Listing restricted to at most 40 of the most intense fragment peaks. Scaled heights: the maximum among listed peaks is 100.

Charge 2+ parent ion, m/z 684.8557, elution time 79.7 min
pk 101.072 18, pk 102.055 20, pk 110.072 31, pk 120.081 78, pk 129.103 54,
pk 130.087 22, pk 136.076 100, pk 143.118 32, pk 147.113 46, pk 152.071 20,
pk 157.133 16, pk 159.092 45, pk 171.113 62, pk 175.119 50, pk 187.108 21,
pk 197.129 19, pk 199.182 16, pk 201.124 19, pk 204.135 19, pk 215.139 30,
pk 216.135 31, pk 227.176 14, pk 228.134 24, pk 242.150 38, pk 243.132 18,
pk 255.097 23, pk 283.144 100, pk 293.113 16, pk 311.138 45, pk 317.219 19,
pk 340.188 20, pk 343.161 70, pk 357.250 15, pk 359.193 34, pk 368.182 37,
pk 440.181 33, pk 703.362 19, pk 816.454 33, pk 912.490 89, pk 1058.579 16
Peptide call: FYEILESKPDK [confident, 99%]
PTMs: none; Molecular formula: C64H97N13O20; Error: -0.3 ppm; Intensity explained: 51%; Bonds covered: 6 of 10; Organism: Caenorhabditis elegans; Neutral mass: 1367.697 Da; Order taken from the database: F1-Y2, E6-K8, P9-D10
Annotated peaks: 102.06 = imm E, 120.08 = imm F, 129.10 = y1-18, 130.09 = y1-17, 136.08 = imm Y, 147.11 = y1, 199.18 = internal-IL-28, 215.14 = internal-EI-28, 216.14 = internal-SK, 227.18 = internal-IL, 243.13 = internal-EI, 283.14 = a2, 293.11 = internal-YE, 311.14 = b2, 359.19 = y3, 440.18 = b3, 703.36 = y6, 816.45 = y7, 1058.58 = y9

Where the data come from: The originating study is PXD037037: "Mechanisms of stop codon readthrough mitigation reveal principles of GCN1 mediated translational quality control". Species listed for the study: Caenorhabditis elegans and Homo sapiens. Digestion: trypsin. Spectra were recorded on Q Exactive HF using HCD fragmentation.